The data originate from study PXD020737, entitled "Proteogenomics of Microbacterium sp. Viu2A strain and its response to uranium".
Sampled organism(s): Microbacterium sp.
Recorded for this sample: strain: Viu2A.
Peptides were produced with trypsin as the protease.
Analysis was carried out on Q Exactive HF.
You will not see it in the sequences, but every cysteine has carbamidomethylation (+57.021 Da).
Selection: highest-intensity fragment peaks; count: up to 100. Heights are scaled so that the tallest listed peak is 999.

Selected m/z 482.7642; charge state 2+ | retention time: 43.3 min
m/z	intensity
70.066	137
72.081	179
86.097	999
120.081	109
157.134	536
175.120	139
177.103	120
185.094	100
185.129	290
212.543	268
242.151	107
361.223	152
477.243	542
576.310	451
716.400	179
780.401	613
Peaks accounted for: y1 175.120 | y5 477.243 | y6 576.310 | y8 780.401 | b2 185.129 | b3 242.151 | a2 157.134 | imm(V) 72.081 | imm(L/I) 86.097 | imm(F) 120.081
Proposed peptide: LAGFVGTGSR (99%)
Modifications: none | Mass error: +0.1 ppm | Matched intensity: 81% | Backbone bonds with an ion: 5 of 9 | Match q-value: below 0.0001 | Observed mass: 963.514 Da | Order not shown by the fragments: L1-A2, G6-S9